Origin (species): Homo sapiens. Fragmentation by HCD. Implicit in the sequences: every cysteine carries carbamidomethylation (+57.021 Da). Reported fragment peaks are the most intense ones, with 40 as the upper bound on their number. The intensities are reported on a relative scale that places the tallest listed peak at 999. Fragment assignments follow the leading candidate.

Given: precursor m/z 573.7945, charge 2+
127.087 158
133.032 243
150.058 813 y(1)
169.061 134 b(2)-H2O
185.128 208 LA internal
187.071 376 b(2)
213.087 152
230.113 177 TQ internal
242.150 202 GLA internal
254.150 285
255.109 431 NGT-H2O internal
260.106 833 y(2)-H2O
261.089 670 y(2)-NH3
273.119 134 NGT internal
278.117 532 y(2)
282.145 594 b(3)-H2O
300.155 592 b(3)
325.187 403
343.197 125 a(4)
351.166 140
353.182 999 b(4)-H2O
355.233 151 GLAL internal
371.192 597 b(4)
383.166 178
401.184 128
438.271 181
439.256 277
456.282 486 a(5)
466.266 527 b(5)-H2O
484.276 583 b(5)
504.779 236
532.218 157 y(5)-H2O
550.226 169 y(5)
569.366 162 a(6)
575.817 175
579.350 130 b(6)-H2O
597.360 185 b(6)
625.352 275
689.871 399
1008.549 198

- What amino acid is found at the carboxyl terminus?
  It is methionine (M).

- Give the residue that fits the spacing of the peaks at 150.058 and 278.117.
  With a residue mass of 128.059, glutamine (Q) matches the gap of 128.059.

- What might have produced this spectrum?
  1. EGLALINGTQM - 0.99

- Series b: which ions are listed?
  b2, b3, b4, b5 and b6.

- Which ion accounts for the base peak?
  The peak at m/z 353.182 comes from b(4)-H2O, that is, the first 4 residues (EGLA), charge 1+ after loss of water.

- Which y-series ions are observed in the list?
  y1, y2 and y5.